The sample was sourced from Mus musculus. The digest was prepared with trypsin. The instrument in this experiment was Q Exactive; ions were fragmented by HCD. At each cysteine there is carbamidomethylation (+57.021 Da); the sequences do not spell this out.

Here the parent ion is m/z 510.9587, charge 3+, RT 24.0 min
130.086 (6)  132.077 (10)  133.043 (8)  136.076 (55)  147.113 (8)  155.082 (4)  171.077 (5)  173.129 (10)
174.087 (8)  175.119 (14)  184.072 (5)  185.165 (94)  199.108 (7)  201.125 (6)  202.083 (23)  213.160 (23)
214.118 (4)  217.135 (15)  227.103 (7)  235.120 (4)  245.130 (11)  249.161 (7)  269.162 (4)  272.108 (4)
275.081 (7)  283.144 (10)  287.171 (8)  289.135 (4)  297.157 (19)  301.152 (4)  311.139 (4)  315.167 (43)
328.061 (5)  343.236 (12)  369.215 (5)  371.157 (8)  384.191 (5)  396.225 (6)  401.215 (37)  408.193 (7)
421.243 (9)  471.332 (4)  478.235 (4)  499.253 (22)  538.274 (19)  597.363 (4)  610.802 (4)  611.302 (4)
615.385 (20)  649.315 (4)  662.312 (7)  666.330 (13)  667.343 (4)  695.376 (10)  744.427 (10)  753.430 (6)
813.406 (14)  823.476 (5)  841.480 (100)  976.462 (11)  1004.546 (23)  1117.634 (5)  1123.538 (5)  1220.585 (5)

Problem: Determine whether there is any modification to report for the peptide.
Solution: Nope.

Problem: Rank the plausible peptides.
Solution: LVNSLYPEGSKPVK
ID confidence: confident, 99%
Close rivals: none found

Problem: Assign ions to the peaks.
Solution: y1 147.113, y3 343.236, y4 471.332, y6 615.385, y7 744.427, y8 841.480, y8++ 421.243, y9 1004.546, y10 1117.634, b2 213.160, y1-NH3 130.086, y8-H2O 823.476, b4-H2O 396.225, a2 185.165, int(SL-CO) 173.129, int(NS-CO) 174.087, int(NS-H2O) 184.072, int(PE-CO) 199.108, int(SL) 201.125, int(NS) 202.083, int(VN) 214.118, int(PE) 227.103, int(NSL-H2O) 297.157, int(VNS) 301.152, int(NSL) 315.167, int(PEGS) 371.157, int(PEGSK) 499.253, immonium Y 136.076
Another precursor seems to contribute: NCEQCKPFYFQHPER (4+), giving y1 175.119, b2 275.081, y3 401.215, y4 538.274, y5 666.330, y6 813.406, y7 976.462, y8 1123.538, y9 1220.585